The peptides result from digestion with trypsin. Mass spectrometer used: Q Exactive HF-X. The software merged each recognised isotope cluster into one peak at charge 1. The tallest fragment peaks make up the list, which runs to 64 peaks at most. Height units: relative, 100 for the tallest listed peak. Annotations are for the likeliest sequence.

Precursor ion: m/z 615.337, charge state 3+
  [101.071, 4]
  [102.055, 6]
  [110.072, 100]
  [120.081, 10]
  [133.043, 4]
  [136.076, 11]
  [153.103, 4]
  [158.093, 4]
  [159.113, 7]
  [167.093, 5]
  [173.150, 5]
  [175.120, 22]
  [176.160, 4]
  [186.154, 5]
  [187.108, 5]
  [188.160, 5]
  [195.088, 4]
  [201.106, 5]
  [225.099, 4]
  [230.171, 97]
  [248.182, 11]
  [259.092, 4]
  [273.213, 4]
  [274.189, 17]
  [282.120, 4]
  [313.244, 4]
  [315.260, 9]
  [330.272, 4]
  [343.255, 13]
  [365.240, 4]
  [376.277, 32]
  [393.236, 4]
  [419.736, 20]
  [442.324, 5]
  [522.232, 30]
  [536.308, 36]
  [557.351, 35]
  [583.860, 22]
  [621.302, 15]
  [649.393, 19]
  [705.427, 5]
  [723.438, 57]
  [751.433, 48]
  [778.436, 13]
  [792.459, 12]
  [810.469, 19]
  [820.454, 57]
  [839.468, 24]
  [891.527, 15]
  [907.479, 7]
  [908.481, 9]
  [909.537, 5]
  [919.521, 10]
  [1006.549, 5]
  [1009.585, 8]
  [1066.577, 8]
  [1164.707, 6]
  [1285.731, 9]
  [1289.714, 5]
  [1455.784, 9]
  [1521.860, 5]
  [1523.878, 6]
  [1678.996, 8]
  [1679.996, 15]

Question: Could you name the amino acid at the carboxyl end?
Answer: K, that is, lysine.

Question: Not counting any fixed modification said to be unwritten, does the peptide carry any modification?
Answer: Yes, it carries a TMT 6/10/11-plex tag on the N-terminus, carbamidomethylation on C11 and a TMT 6/10/11-plex tag on K12.

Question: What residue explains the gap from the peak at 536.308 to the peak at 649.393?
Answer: Spacing 113.085 -> leucine or isoleucine (L/I), residue mass 113.084.

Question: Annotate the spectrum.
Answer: immonium E (102.055), immonium H (110.072), immonium C(cam) (133.043), internal SV-CO (159.113), internal GH-CO (167.093), internal SV (187.108), internal GH (195.088), internal HS (225.099), cleaved tag (230.171), internal EE (259.092), internal GHS (282.120), a1 (315.260), b1 (343.255), y1 (376.277), b6^2+ (419.736), b2 (442.324), y2 (536.308), b3 (557.351), y3 (649.393), a5 (723.438), b5 (751.433), y4 (778.436), b6-H2O (820.454), y5 (907.479), b7-H2O (919.521), y6 (1006.549), b8 (1066.577)

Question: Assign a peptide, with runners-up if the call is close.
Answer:
- (+229.16)-IVDGHSVEELC(+57.02)K(+229.16) (very high, 99%)

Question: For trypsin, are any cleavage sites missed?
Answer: The peptide contains none.

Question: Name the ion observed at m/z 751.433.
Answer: Ion b5 is the peak at m/z 751.433: the first 5 residues (IVDGH), charge 1+.

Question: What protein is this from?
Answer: Transketolase (TKT, P29401), residues 215 to 226.